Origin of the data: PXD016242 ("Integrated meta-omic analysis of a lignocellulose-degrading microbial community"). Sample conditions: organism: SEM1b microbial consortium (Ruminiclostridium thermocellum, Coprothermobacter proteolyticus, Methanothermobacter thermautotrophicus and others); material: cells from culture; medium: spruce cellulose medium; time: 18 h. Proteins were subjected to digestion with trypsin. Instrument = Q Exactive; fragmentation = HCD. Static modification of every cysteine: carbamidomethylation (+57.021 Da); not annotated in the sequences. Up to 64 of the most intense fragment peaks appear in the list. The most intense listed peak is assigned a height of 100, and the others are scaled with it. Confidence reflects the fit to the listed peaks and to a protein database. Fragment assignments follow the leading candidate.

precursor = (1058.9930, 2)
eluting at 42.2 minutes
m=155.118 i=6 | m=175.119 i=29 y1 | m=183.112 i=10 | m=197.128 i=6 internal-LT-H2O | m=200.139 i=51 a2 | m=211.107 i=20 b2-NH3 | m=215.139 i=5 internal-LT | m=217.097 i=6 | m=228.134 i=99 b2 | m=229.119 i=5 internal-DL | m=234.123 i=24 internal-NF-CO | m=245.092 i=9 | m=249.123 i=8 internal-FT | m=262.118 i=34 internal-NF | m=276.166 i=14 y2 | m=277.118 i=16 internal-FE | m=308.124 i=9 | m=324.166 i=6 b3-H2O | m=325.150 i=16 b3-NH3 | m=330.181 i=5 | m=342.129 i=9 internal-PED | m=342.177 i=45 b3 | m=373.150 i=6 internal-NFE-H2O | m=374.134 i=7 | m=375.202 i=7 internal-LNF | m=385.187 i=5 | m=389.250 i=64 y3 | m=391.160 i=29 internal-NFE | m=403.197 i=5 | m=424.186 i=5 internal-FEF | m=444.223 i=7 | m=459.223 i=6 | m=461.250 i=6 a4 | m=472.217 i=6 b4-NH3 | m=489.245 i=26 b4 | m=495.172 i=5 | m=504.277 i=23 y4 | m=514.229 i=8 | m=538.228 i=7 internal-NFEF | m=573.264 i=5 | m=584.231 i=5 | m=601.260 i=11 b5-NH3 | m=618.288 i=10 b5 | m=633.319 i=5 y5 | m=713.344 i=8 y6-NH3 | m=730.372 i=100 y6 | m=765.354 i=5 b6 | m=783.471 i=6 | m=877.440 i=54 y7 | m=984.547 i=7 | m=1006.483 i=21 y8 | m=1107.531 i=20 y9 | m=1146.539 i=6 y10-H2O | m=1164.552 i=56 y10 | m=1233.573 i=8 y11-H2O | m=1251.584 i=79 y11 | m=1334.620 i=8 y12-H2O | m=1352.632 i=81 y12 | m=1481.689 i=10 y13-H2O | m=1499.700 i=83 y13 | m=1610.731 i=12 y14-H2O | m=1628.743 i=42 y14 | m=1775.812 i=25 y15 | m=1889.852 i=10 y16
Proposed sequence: NLNFEFTSGTEFPEDLTR
Confidence: confident, 99%
PTMs: none; Molecular formula: C94H137N23O33; Calculated mass: 2115.9749 Da; Precursor mass error: -1.6 ppm; Intensity explained: 92%; Bond coverage: 16 of 17; Source protein: Small GTP-binding protein (Cthe_0042, A3DBF4); Residues: 323-340; Protein's organism: Acetivibrio thermocellus; Stretches of unproven order: N1-L2